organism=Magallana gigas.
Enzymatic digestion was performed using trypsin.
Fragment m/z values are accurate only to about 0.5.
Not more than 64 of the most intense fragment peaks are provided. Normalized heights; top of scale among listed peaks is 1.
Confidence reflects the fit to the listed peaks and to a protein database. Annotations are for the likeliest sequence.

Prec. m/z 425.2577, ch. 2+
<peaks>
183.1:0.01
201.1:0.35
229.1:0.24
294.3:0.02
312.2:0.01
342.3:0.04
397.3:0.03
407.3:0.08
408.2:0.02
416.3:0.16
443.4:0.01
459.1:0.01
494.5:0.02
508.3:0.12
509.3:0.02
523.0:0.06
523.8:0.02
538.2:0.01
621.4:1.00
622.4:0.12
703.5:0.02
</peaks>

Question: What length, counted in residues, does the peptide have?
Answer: 7 residues long.

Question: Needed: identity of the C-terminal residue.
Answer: It is lysine (K).

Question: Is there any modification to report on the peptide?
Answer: Negative.

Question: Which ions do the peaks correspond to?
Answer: {"201.1": "a2", "229.1": "b2", "294.3": "y2", "342.3": "b3", "407.3": "y3", "408.2": "y3 M+1", "416.3": "precursor-H2O++", "443.4": "b4", "508.3": "y4", "509.3": "y4 M+1", "621.4": "y5", "622.4": "y5 M+1", "703.5": "b6"}

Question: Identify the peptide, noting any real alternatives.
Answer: {"DILTLFK": "90%", "DLLTLFK": "10%"}
These differ only by I and L, which have the same mass.

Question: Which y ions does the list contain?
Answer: y2, y3, y4 and y5.

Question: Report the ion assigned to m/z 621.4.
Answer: Assignment for m/z 621.4: y5, i.e. the last 5 residues (LTLFK), charge 1+.

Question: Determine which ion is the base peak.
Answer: The m/z 621.4 peak is y5, meaning the last 5 residues (LTLFK), charge 1+.

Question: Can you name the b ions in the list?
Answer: b2, b3, b4 and b6.